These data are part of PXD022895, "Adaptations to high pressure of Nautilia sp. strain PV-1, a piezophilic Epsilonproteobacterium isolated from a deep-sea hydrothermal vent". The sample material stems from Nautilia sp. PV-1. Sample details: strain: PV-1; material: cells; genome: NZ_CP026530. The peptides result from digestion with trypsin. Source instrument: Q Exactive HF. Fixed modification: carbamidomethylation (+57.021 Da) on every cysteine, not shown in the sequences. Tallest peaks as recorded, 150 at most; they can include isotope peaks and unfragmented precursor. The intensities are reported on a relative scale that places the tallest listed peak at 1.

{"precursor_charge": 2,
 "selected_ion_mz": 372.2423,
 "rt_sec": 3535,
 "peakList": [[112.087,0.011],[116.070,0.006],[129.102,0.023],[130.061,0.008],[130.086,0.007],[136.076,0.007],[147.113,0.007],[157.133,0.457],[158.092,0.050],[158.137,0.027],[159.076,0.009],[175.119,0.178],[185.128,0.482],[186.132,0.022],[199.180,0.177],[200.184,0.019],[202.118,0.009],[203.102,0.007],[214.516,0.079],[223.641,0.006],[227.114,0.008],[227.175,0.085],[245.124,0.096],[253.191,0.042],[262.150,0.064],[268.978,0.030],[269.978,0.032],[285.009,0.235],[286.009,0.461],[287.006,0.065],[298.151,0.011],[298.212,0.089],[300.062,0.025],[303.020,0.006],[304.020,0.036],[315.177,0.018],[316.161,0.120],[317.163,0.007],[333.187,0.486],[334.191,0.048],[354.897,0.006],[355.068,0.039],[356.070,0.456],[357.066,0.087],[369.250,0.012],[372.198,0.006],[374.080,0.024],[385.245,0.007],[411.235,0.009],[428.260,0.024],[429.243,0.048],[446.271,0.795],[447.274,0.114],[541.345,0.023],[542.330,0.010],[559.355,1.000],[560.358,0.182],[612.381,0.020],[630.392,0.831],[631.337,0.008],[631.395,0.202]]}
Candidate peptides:
#1 IAIIASR - 99%
Modified residues: none
Elemental formula: C33H62N10O9
Matched intensity: 77%
Bond coverage: 6 of 6
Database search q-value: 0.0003
Source protein: 6,7-dimethyl-8-ribityllumazine synthase (ribH, B9L729)
Measured neutral mass: 742.470 Da
Residues the ladder does not order: none
Ion assignments:
m/z 112.087: imm. R-17
m/z 157.133: a2
m/z 158.092: y1-17
m/z 158.137: a2+i
m/z 159.076: internal AS
m/z 175.119: y1
m/z 185.128: b2
m/z 186.132: b2+i
m/z 199.180: internal II-28
m/z 200.184: internal II-28+i
m/z 223.641: y4(2+)
m/z 227.175: internal II
m/z 245.124: y2-17
m/z 262.150: y2
m/z 298.212: b3
m/z 315.177: y3-18
m/z 316.161: y3-17
m/z 317.163: y3-17+i
m/z 333.187: y3
m/z 334.191: y3+i
m/z 369.250: internal AIIA
m/z 385.245: internal IIAS
m/z 428.260: y4-18
m/z 429.243: y4-17
m/z 446.271: y4
m/z 447.274: y4+i
m/z 541.345: y5-18
m/z 542.330: y5-17
m/z 559.355: y5
m/z 560.358: y5+i
m/z 612.381: y6-18
m/z 630.392: y6
m/z 631.395: y6+i